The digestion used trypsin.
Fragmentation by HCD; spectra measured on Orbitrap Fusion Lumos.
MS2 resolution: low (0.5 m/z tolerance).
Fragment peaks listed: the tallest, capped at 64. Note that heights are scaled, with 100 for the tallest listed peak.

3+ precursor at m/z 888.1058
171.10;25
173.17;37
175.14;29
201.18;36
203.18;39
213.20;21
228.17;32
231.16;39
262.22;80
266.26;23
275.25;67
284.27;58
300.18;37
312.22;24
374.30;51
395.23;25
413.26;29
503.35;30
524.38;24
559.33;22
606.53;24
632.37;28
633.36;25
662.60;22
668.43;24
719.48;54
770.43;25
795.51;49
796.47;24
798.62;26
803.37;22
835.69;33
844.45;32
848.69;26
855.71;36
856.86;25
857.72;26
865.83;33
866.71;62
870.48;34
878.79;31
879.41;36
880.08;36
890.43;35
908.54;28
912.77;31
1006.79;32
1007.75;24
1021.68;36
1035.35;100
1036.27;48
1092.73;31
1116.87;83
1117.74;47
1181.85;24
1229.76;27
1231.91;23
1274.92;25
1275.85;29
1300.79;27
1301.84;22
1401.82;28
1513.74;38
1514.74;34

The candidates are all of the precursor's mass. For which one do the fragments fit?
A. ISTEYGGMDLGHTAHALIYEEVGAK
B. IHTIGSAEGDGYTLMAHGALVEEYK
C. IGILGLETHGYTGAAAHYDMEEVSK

A, ISTEYGGMDLGHTAHALIYEEVGAK. Counting the matched b and y ions gives 19 for A, 5 for B and 5 for C.

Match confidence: 0.99
Fragment annotation:
173.17  a2
201.18  b2
275.25  y3
284.27  b3-H2O
374.30  y4
413.26  b4-H2O
503.35  y5
524.38  b15^3
632.37  y6
795.51  y7
796.47  y7 M+1
798.62  y15^2
908.54  y8
912.77  y17^2
1006.79  y19^2
1021.68  y9
1035.35  y20^2
1092.73  y10
1116.87  y21^2
1229.76  y11
1231.91  y23^2
1300.79  y12
1301.84  y12 M+1
1401.82  y13